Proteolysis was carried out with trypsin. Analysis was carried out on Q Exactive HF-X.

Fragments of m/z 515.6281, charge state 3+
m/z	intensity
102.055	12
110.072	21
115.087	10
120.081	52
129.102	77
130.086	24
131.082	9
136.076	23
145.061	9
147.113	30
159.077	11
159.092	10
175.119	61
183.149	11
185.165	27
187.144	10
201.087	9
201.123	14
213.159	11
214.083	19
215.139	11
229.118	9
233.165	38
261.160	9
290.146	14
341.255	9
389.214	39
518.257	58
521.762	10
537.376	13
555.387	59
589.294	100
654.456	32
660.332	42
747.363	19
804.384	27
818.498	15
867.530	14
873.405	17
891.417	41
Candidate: KIVTLVSGSAAEVDR
Conf.: 99%
Other candidates: n/a
Mods: none
Precursor error: +3.6 ppm
Cleavages seen: 11 of 14
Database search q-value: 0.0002
Observed mass: 1543.862 Da
Order not shown by the fragments: K1-V3, T4-L5
Labelled peaks:
mz,ion
175.119,y1
290.146,y2
389.214,y3
518.257,y4
589.294,y5
660.332,y6
747.363,y7
804.384,y8
891.417,y9
341.255,b3
555.387,b5
654.456,b6
873.405,y9-18
537.376,b5-18
867.530,b9-18
131.082,internal-SA-28
145.061,internal-SG
159.077,internal-SA
185.165,internal-IV-28
187.144,internal-TL-28
201.087,internal-AE
201.123,internal-VT
213.159,internal-IV
215.139,internal-TL
229.118,internal-EV
102.055,immonium E